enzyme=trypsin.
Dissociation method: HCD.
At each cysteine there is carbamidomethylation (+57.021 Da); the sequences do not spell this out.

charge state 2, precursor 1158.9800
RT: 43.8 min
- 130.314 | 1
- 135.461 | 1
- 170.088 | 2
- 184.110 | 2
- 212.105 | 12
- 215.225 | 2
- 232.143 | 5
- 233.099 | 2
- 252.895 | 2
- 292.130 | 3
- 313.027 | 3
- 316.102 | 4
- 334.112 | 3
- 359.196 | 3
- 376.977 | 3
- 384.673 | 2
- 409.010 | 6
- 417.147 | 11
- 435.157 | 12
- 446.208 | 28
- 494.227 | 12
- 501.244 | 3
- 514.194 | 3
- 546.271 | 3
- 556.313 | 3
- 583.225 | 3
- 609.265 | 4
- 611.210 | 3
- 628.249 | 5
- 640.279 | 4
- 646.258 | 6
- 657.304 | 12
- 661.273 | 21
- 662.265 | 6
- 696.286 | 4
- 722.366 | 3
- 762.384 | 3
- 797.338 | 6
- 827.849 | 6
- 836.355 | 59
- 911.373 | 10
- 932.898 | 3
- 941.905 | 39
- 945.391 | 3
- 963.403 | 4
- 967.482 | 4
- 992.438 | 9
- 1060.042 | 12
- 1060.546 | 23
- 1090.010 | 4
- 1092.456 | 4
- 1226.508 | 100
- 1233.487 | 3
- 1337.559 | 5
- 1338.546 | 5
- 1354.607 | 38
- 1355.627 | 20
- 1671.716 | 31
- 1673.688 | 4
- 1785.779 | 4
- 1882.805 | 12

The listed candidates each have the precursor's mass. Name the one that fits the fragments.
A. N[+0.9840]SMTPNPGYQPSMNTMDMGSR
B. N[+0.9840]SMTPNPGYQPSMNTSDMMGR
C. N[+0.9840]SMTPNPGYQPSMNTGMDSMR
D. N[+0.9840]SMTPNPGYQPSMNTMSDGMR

Chosen: B (N[+0.9840]SMTPNPGYQPSMNTSDMMGR). b and y ions matched in the spectrum: 13 for A, 15 for B, 13 for C and 13 for D.

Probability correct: 99%
Fragment annotation: 1226.508 [y11] | 836.355 [y15^2+] | 941.905 [y17^2+] | 1671.716 [y15] | 446.208 [int. PGYQ] | 494.227 [y4] | 657.304 [int. PNPGYQ] | 212.105 [int. PN] | 435.157 [b4] | 1882.805 [y17] | 417.147 [b4-H2O] | 911.373 [y8] | 992.438 [y18^2+] | 797.338 [y7] | 646.258 [b6] | 827.849 [y15-NH3^2+] | 628.249 [b6-H2O] | 1337.559 [y12-NH3] | 232.143 [y2] | 1092.456 [y20-H2O^2+] | 963.403 [b9] | 1785.779 [y16] | 316.102 [b3-H2O] | 696.286 [y6] | 609.265 [y5] | 945.391 [b9-H2O] | 932.898 [y17-H2O^2+] | 334.112 [b3] | 292.130 [int. YQ] | 514.194 [b5-H2O] | 184.110 [int. PN-CO] | 233.099 [int. MT]